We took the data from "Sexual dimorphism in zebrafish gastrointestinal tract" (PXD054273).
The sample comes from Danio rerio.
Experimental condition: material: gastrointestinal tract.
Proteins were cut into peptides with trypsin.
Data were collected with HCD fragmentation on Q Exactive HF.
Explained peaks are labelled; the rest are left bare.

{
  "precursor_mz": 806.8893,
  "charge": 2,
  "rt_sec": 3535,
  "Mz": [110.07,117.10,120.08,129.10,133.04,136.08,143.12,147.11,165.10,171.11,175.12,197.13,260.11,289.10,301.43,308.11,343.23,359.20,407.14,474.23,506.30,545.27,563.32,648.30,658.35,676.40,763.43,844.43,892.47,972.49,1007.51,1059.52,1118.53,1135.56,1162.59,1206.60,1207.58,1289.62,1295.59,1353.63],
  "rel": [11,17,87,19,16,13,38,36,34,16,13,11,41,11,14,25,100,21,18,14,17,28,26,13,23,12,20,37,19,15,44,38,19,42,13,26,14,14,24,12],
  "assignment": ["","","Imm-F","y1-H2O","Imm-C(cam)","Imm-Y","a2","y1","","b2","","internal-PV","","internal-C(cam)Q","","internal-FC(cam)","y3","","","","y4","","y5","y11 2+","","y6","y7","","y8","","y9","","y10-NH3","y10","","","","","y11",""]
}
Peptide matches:
1. GIFC(cam)QDESIGYPVK: near certain, 99%
PTMs: carbamidomethylation on C4; Explained intensity: 60%; Backbone bonds with an ion: 11 of 13; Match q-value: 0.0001; From protein: Phospholipid phosphatase 2b (plpp2b, A0A8M1PDR3); Residues: 38-51; Observed mass: 1611.764 Da